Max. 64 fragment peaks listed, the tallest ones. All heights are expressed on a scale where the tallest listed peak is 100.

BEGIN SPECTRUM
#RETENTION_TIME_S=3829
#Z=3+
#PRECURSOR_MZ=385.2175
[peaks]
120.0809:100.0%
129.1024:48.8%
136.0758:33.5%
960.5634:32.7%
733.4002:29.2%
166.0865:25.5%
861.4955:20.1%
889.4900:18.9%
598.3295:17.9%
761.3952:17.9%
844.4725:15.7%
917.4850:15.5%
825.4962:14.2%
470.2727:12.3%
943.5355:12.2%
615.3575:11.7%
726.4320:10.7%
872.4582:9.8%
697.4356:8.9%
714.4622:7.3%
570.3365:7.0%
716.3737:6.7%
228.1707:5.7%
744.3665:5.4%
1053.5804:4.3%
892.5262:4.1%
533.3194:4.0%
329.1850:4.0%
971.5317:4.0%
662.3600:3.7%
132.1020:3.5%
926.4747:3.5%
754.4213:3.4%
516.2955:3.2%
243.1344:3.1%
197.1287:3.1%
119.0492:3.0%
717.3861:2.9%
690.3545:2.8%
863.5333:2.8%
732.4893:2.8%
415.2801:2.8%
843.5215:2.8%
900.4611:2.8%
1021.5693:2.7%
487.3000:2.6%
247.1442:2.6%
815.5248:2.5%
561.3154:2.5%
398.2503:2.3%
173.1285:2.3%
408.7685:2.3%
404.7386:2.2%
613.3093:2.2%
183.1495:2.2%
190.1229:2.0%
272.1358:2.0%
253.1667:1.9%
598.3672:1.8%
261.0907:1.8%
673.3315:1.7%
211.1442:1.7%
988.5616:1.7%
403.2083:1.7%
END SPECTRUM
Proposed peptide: VKAELRQYF
Certainty: almost certain
Modified residues: none | Formula: C54H84N14O14 | Calculated monoisotopic mass: 1152.6291 Da | Matched intensity: 43% | Backbone bonds with an ion: 5 of 8 | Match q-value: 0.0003 | Source protein: Serine/threonine-protein phosphatase 2A 65 kDa regulatory subunit A alpha isoform (PPP2R1A, P30153) | Residues: 162-170 | Observed mass: 1152.631 Da | Order taken from the database: V1-K2, A3-L5
Marked peaks: immonium F 120.08, immonium Y 136.08, y1 166.09, b2-17 211.14, b2 228.17, internal KAE 329.19, internal LRQ 398.25, b7-17^2+ 404.74, internal AELR 470.27, internal LRQY 561.32, y4 613.31, b6 697.44, b7 825.50, y7 926.47, a8 960.56, b8-17 971.53, b8 988.56

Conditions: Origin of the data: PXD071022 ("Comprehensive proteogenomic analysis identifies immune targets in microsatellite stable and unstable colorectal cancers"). Sample source (organism): Homo sapiens. Recorded for this sample: material: primary tumor tissue (colon); clinical group: colorectal adenocarcinoma; extract: HLA class I peptides (W6/32 immunoprecipitation). Was there a digestion step? No, the peptides were measured without protease treatment. Data were collected on Orbitrap Ascend.